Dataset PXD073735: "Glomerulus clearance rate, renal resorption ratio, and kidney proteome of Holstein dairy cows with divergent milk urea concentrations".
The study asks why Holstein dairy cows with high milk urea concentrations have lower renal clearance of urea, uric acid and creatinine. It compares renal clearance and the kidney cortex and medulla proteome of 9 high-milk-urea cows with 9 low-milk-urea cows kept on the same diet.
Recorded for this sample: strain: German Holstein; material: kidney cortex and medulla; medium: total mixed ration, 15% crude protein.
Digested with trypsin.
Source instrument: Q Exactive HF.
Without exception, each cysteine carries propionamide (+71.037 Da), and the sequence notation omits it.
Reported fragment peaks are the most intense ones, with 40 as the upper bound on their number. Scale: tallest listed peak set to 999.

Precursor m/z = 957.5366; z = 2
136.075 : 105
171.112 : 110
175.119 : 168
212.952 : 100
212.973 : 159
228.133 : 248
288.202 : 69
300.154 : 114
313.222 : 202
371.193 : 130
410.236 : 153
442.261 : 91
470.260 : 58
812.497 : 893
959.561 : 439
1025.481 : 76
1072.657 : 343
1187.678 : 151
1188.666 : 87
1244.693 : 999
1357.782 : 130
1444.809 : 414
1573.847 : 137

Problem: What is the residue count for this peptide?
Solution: Peptide length = 18 residues.

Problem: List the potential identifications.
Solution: VAGLESLGDLFPNLTVIR (prob. 0.99)

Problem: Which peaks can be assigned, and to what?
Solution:
y1+: 175.119
y2+: 288.202
y7+: 812.497
y8+: 959.561
y9+: 1072.657
y10+: 1187.678
y11+: 1244.693
y12+: 1357.782
y13+: 1444.809
y14+: 1573.847
b2+: 171.112
b3+: 228.133
b5+: 470.260
a5+: 442.261
int. GLE: 300.154
int. AGLE: 371.193

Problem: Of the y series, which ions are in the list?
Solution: y1, y2, y7, y8, y9, y10, y11, y12, y13 and y14.

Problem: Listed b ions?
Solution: b2, b3 and b5.